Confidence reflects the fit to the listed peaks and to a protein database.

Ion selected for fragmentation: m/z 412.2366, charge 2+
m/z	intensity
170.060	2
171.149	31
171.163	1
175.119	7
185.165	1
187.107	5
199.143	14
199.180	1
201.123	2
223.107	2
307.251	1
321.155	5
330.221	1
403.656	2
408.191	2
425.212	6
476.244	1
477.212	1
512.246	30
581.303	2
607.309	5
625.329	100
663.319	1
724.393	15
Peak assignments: 175.12 [y1+], 425.21 [y3+], 512.25 [y4+], 625.33 [y5+], 724.39 [y6+], 199.14 [b2+], 321.16 [y2-NH3+], 408.19 [y3-NH3+], 171.15 [a2+], 201.12 [int(LS)]
Likeliest peptide: VVLSSYR (confidence 0.99)
Modified residues: none
Molecular formula: C37H62N10O11
Mass error: -1.6 ppm
Matched intensity: 88%
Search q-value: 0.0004
Protein: Methylosome protein WDR77 (WDR77, Q9BQA1)
Neutral mass: 822.459 Da
Residues whose order the peaks leave open: S5-Y6

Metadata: organism=Homo sapiens. The enzyme used for digestion was trypsin. MS/MS acquired on Q Exactive. The software merged each recognised isotope cluster into one peak at charge 1.